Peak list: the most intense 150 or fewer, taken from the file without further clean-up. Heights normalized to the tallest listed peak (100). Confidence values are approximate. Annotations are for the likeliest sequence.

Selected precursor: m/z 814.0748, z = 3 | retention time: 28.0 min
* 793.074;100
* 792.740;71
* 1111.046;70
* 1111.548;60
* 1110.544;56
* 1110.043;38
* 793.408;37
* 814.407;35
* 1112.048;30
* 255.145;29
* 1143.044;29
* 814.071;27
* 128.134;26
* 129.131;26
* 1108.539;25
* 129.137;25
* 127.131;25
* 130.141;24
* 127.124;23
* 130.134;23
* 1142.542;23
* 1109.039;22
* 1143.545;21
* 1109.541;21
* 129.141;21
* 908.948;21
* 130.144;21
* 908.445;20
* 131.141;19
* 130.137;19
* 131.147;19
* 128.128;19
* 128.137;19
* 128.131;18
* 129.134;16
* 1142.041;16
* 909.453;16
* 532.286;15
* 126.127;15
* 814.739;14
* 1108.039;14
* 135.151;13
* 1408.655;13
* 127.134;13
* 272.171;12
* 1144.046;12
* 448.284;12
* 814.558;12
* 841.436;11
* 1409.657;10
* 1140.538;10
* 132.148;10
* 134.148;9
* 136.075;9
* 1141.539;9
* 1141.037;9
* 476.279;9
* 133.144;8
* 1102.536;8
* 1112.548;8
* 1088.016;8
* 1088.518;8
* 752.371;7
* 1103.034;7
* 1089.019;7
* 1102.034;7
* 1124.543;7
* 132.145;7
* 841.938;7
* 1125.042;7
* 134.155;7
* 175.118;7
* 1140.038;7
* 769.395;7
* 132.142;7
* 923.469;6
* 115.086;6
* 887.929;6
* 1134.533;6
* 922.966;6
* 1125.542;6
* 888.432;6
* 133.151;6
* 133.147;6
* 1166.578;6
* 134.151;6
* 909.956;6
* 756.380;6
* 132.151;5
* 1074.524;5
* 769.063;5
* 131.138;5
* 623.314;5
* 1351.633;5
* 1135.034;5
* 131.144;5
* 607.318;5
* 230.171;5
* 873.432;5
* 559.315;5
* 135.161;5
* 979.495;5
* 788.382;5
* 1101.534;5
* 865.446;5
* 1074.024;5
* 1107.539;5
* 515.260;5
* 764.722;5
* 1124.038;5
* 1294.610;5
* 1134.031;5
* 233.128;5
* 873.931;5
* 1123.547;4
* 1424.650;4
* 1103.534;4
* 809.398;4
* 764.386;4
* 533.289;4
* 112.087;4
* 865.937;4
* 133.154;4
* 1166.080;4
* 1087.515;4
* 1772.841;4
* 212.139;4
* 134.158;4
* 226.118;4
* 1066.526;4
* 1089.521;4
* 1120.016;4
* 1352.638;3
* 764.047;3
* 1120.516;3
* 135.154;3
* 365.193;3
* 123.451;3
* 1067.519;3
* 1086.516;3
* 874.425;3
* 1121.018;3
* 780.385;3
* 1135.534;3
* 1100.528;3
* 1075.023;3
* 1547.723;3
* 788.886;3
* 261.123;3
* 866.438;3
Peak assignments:
175.118 → y1
272.171 → y2
532.286 → y4
752.371 → y6
865.446 → y7
979.495 → y9
1066.526 → y10
1123.547 → y11
1294.610 → y14
1351.633 → y15
1408.655 → y16
476.279 → b2
623.314 → b3
788.382 → b15²⁺
873.432 → b17²⁺
255.145 → y2-NH3
515.260 → y4-NH3
559.315 → b3-CH4SO
1124.543 → b21-H2O²⁺
448.284 → a2
792.740 → prec-CH4SO³⁺
814.071 → prec³⁺
112.087 → immonium R-NH3
136.075 → immonium Y
126.127 → reporter ion
127.124 → reporter ion
127.131 → reporter ion
127.134 → reporter ion
128.128 → reporter ion
128.131 → reporter ion
128.134 → reporter ion
128.137 → reporter ion
129.131 → reporter ion
129.134 → reporter ion
129.137 → reporter ion
129.141 → reporter ion
130.134 → reporter ion
130.137 → reporter ion
130.141 → reporter ion
130.144 → reporter ion
131.138 → reporter ion
131.141 → reporter ion
131.144 → reporter ion
131.147 → reporter ion
132.142 → reporter ion
132.145 → reporter ion
132.148 → reporter ion
132.151 → reporter ion
133.144 → reporter ion
133.147 → reporter ion
133.151 → reporter ion
133.154 → reporter ion
134.148 → reporter ion
134.151 → reporter ion
134.155 → reporter ion
134.158 → reporter ion
135.151 → reporter ion
135.154 → reporter ion
135.161 → reporter ion
533.289 → y4 iso1
788.886 → b15²⁺ iso1
793.074 → prec-CH4SO³⁺ iso1
793.408 → prec-CH4SO³⁺ iso2
814.407 → prec³⁺ iso1
814.739 → prec³⁺ iso2
873.931 → b17²⁺ iso1
874.425 → b17²⁺ iso2
1125.042 → b21-H2O²⁺ iso1
1125.542 → b21-H2O²⁺ iso2
1352.638 → y15 iso1
1409.657 → y16 iso1
Rank 1: [TMTpro]-GNM[Oxidation]PQR[Dimethyl]GGGGGGSGGIGYPYPR
Confidence: 0.85
Error: -0.5 ppm | Source protein: Heterogeneous nuclear ribonucleoprotein U (HNRNPU, Q00839) | Protein positions: 734-755 | Precursor neutral mass: 2439.203 Da | Order not fixed by the main ion series: G1-N2, P4-R6, P19-Y20

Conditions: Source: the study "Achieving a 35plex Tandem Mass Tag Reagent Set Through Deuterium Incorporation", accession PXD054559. The biological material was derived from Homo sapiens. Experimental condition: material: cells. Digestion protease: trypsin. Ion dissociation was performed by HCD.